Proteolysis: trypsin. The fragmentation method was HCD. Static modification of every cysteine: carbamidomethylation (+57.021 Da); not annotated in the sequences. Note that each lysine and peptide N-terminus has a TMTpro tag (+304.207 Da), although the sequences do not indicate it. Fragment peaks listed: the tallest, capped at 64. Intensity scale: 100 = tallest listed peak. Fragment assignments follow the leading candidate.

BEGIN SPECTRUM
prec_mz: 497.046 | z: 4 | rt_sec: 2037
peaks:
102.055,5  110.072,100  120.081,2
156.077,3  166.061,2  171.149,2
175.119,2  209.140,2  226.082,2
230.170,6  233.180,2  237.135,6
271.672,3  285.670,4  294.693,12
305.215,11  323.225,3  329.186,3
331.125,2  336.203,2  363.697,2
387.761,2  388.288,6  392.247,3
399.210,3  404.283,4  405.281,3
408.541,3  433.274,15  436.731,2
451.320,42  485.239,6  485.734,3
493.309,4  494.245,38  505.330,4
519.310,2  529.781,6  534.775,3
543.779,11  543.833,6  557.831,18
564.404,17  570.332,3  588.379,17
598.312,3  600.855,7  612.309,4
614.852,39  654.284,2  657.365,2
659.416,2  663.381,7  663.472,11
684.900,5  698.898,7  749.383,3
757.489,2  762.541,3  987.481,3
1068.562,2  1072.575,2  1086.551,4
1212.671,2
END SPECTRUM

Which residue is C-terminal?
Lysine, symbol K.

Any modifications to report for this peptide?
No modification to report.

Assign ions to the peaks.
110.072 → imm. H
209.140 → int. VH-CO
237.135 → int. VH
285.670 → b2^2
305.215 → tag ion
329.186 → b3^2
331.125 → int. SQD
336.203 → int. VHV
363.697 → b4-H2O^2
405.281 → a1
408.541 → b8^3
433.274 → b1
436.731 → b5^2
451.320 → y1
485.239 → b6-H2O^2
485.734 → b6-NH3^2
494.245 → b6^2
534.775 → b7-H2O^2
543.779 → b7^2
564.404 → y2
570.332 → b2
612.309 → b8^2
657.365 → b3
663.472 → y3
762.541 → y4
987.481 → b6
1086.551 → b7

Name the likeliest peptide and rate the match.
QHSSQDVHVVLK [high, 90%]